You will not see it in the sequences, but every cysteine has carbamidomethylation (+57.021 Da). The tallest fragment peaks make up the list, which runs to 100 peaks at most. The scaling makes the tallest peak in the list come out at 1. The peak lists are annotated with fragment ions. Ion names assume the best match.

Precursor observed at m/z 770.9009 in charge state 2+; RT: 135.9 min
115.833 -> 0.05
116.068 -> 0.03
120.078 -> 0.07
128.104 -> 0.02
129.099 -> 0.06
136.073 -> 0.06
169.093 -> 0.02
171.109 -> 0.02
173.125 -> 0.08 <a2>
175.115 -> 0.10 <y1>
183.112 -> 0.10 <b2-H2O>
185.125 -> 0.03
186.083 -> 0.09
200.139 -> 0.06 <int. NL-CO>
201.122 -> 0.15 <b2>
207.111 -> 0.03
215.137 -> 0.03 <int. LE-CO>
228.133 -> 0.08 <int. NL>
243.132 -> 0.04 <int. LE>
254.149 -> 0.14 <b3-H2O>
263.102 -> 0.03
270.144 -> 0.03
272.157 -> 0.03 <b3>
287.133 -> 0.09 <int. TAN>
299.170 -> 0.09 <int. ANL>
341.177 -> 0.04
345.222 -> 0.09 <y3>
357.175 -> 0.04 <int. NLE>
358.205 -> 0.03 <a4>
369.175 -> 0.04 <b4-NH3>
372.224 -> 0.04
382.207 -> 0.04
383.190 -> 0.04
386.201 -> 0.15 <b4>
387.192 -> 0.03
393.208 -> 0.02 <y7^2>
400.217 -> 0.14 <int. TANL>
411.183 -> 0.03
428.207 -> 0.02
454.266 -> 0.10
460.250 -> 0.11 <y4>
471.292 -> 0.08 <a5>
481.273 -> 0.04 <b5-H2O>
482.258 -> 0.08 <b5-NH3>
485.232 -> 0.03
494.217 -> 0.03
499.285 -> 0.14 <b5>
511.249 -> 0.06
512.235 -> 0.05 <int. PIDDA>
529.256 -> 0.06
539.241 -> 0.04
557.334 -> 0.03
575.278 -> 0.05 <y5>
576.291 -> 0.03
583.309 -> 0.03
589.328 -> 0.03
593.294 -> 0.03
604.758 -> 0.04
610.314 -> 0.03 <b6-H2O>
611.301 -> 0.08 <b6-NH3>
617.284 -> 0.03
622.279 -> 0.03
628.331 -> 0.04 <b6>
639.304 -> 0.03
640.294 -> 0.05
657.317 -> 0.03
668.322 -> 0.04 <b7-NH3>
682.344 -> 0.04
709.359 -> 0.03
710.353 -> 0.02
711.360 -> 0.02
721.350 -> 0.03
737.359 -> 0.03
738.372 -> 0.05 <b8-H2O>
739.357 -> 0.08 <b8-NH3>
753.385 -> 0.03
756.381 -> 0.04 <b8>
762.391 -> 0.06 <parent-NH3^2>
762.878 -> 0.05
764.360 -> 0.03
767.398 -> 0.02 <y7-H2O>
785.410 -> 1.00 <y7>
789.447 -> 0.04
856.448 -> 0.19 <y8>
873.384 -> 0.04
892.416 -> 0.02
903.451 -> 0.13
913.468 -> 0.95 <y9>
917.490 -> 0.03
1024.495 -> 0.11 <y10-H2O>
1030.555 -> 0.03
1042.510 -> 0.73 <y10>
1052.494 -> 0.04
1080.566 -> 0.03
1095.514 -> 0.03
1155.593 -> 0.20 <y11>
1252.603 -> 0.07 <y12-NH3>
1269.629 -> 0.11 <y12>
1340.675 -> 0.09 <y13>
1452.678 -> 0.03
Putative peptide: VTANLEGAPIDDAVR
Posterior probability: 99%
Monoisotopic mass: 1539.7893 Da
Backbone bonds with an ion: 11 of 14
Order not fixed by the main ion series: V1-T2, P9-I10, A13-V14

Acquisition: Enzyme: trypsin. How were the spectra acquired? On Q Exactive, using HCD.